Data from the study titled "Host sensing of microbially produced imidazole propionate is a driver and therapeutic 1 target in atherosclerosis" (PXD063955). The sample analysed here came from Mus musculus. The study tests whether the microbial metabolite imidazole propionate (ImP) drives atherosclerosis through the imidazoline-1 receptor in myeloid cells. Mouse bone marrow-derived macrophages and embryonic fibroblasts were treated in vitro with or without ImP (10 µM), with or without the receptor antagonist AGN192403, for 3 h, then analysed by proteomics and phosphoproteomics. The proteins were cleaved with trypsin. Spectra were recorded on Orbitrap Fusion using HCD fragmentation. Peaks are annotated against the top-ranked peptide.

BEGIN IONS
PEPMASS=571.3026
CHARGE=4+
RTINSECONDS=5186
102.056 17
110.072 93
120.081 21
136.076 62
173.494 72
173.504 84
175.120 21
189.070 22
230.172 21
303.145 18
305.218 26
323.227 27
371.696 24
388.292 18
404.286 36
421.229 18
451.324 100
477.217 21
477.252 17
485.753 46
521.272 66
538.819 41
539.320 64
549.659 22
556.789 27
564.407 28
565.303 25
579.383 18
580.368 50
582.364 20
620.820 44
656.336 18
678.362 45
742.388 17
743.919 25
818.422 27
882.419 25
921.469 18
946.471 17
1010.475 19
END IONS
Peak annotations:
102.056  Imm-E
110.072  Imm-H
136.076  Imm-Y
305.218  whole tag
371.696  b4^2+
421.229  b5^2+
451.324  y1
485.753  b6^2+
521.272  b7^2+
556.789  b8^2+
580.368  y2
620.820  b9^2+
656.336  b10^2+
742.388  b4
Top candidate: (+304.21)-GHQDVEAAQAEYVEK(+304.21)
How sure: very high
Next best: nothing close
Chemical formula: C87[13C]14H158N22[15N]4O33
Precursor error: -1.0 ppm
Cleavages seen: 9 of 14
Protein: Propionyl-CoA carboxylase beta chain, mitochondrial (Pccb, Q99MN9)
Residues: 477-491
Taxon: Mus musculus